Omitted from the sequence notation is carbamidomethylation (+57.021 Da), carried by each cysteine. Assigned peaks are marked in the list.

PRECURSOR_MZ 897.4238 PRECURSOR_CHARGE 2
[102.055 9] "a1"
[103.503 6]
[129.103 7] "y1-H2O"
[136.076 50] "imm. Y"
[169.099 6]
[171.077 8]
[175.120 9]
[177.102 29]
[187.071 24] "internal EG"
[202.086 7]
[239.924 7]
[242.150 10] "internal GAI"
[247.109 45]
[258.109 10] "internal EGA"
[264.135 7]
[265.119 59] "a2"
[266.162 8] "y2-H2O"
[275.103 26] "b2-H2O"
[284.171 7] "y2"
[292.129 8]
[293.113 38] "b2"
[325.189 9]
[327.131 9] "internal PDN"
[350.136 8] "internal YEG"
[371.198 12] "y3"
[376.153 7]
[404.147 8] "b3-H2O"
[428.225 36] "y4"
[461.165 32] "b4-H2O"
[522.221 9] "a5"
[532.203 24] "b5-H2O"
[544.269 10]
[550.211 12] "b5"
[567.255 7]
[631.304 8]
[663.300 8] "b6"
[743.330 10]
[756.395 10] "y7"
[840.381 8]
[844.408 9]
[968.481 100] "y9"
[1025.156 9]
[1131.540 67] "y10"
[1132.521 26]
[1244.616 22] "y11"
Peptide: EYEGAIYPDNTIGSHK (near certain, 99%)
PTMs: none
Calculated mass: 1792.8268 Da
Matched intensity: 72%
Backbone bonds with an ion: 8 of 15
Precursor neutral mass: 1792.833 Da

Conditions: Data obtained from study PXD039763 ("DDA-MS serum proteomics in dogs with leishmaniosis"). Sample origin: Canis lupus familiaris. For digestion, trypsin was used. Instrument | Q Exactive.